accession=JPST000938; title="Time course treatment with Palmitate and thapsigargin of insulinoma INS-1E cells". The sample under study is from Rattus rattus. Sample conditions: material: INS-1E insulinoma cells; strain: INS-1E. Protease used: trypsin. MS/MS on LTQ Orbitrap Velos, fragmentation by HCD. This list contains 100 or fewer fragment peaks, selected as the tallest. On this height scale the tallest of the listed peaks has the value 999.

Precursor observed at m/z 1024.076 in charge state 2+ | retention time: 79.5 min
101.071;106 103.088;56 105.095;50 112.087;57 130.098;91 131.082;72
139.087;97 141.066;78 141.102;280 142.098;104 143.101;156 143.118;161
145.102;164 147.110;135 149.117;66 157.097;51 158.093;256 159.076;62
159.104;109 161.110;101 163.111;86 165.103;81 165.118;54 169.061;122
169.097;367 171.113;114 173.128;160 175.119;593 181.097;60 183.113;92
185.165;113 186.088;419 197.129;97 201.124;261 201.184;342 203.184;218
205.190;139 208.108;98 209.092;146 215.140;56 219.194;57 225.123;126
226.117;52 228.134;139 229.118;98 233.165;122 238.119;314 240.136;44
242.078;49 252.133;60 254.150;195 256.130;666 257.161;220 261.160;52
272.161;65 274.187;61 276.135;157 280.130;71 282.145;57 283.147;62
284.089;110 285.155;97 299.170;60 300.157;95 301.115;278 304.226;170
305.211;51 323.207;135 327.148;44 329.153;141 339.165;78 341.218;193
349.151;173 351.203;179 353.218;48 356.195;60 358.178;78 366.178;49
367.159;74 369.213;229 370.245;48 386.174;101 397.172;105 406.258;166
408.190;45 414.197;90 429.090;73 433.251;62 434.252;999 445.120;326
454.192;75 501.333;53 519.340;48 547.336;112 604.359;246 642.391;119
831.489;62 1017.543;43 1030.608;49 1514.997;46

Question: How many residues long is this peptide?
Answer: Residues: 16.

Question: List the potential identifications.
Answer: (+304.21)-ELGLNADLFQPASLVR
ID confidence: confident

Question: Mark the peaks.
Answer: 434.25: b1, 256.13: PAS internal, 175.12: y1, 238.12: PAS-H2O internal, 301.12: NAD internal, 158.09: y1-NH3, 604.36: b3, 369.21: PASL internal, 257.16: y2-NH3, 254.15: ASL-H2O internal, 406.26: a1, 642.39: y6, 547.34: b2, 101.07: imm(Q), 285.16: GLN internal, 300.16: ADL internal, 414.20: LNAD internal, 272.16: ASL internal, 831.49: b5, 274.19: y2, 356.20: GLNA internal, 299.17: LNA internal, 112.09: imm(R-NH3), 305.21: cleaved tag, 1030.61: y9, 370.25: y3-NH3, 519.34: a2, 1017.54: b7

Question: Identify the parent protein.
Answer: E3 ubiquitin-protein ligase HECTD3 (Hectd3, F1LVZ9, Rattus norvegicus), residues 377 to 392.

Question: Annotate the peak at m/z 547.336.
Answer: m/z 547.336 represents b2, namely the first 2 residues (EL), charge 1+.